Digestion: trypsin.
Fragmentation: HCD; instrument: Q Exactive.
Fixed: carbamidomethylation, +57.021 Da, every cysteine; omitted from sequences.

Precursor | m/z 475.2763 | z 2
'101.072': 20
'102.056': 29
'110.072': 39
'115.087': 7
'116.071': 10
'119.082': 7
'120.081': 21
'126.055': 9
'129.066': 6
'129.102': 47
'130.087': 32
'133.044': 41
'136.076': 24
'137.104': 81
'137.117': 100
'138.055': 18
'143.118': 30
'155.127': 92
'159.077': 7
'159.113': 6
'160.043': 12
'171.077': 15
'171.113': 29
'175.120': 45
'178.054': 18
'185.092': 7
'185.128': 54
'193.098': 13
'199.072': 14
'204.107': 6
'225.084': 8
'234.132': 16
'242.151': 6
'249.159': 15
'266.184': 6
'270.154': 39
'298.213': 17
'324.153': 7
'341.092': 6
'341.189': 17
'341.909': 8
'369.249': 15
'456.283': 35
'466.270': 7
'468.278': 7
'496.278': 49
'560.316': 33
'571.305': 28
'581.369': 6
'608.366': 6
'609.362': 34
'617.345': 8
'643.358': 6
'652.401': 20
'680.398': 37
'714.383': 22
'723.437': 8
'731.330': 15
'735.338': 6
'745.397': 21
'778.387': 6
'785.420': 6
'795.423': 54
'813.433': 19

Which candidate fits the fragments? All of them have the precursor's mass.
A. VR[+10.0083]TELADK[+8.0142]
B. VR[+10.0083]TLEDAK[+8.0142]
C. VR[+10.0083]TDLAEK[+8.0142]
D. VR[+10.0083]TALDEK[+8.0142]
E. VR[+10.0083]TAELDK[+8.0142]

A
The matched b and y ions number 8 for A, 5 for B, 3 for C, 3 for D and 5 for E.

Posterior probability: 99%
Peak labels: immonium E 102.06; y1-H2O 137.12; y1 155.13; b2-NH3 249.16; b2 266.18; y2 270.15; y3 341.19; parent-H2O++ 466.27; a4 468.28; b4 496.28; a5 581.37; b5 609.36; a6 652.40; b6 680.40; b7-NH3 778.39; b7 795.42